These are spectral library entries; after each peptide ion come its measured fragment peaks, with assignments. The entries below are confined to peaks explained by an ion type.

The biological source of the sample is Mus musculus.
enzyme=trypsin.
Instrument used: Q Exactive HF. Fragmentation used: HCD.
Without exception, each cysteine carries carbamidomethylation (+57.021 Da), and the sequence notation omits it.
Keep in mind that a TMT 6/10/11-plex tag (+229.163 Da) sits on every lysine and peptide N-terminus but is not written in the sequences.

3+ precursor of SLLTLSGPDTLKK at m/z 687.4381
moz=230.170; relInt=100; assignment=cleaved tag
moz=430.286; relInt=49; assignment=b2
moz=317.202; relInt=47; assignment=b1
moz=543.370; relInt=41; assignment=b3
moz=644.418; relInt=38; assignment=b4
moz=474.336; relInt=29; assignment=y4^2
moz=376.275; relInt=29; assignment=y1
moz=757.502; relInt=17; assignment=b5
moz=402.291; relInt=17; assignment=a2
moz=626.408; relInt=16; assignment=b4-18
moz=733.533; relInt=13; assignment=y2
moz=289.207; relInt=12; assignment=a1
moz=1303.798; relInt=11; assignment=y8
moz=844.535; relInt=11; assignment=b6
moz=652.403; relInt=9; assignment=y8^2
moz=947.666; relInt=9; assignment=y4
moz=608.887; relInt=8; assignment=y7^2
moz=515.375; relInt=8; assignment=a3
moz=739.492; relInt=7; assignment=b5-18
moz=1216.767; relInt=7; assignment=y7
moz=901.557; relInt=6; assignment=b7
moz=580.377; relInt=6; assignment=y6^2
moz=1113.636; relInt=6; assignment=b9
moz=187.144; relInt=6; assignment=int. LT-28
moz=215.139; relInt=6; assignment=int. LT
moz=883.547; relInt=5; assignment=b7-18
moz=412.275; relInt=5; assignment=b2-18
moz=708.945; relInt=5; assignment=y9^2
moz=1159.744; relInt=5; assignment=y6
moz=759.470; relInt=5; assignment=y10^2
moz=729.507; relInt=4; assignment=a5
moz=616.423; relInt=4; assignment=a4
moz=227.176; relInt=4; assignment=int. LL
moz=826.524; relInt=4; assignment=b6-18
moz=846.618; relInt=4; assignment=y3
moz=199.180; relInt=3; assignment=int. LL-28
moz=201.123; relInt=3; assignment=int. LS
Certainty: 0.99

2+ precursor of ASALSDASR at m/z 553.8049
moz=333.188; relInt=100; assignment=y3
moz=230.170; relInt=100; assignment=cleaved tag
moz=175.119; relInt=99; assignment=y1
moz=774.420; relInt=64; assignment=b6
moz=158.093; relInt=61; assignment=y1-17
moz=459.276; relInt=59; assignment=b3
moz=301.207; relInt=44; assignment=b1
moz=273.212; relInt=34; assignment=a1
moz=572.362; relInt=28; assignment=b4
moz=245.124; relInt=27; assignment=y2-17
moz=388.239; relInt=20; assignment=b2
moz=806.400; relInt=14; assignment=y8
moz=159.076; relInt=13; assignment=int. SA
moz=659.393; relInt=12; assignment=b5
moz=315.177; relInt=11; assignment=y3-18
moz=544.366; relInt=10; assignment=a4
moz=274.103; relInt=10; assignment=int. SDA
moz=316.162; relInt=10; assignment=y3-17
moz=262.151; relInt=6; assignment=y2
moz=431.281; relInt=5; assignment=a3
moz=431.188; relInt=4; assignment=y4-17
moz=535.247; relInt=4; assignment=y5
moz=641.383; relInt=4; assignment=b5-18
moz=719.369; relInt=4; assignment=y7
moz=845.457; relInt=4; assignment=b7
Certainty: 0.99

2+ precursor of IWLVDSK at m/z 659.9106
moz=230.170; relInt=100; assignment=cleaved tag
moz=463.308; relInt=36; assignment=y2
moz=343.254; relInt=33; assignment=b1
moz=315.259; relInt=26; assignment=a1
moz=529.334; relInt=20; assignment=b2
moz=642.418; relInt=15; assignment=b3
moz=578.335; relInt=12; assignment=y3
moz=677.403; relInt=9; assignment=y4
moz=376.276; relInt=9; assignment=y1
moz=976.567; relInt=8; assignment=y6
moz=790.487; relInt=7; assignment=y5
moz=856.514; relInt=7; assignment=b5
moz=159.092; relInt=6; assignment=imm W
moz=272.176; relInt=6; assignment=int. WL-28
moz=614.423; relInt=5; assignment=a3
moz=741.486; relInt=5; assignment=b4
moz=501.339; relInt=4; assignment=a2
moz=300.171; relInt=4; assignment=int. WL
moz=943.544; relInt=1; assignment=b6
moz=445.297; relInt=1; assignment=y2-18
Certainty: 0.99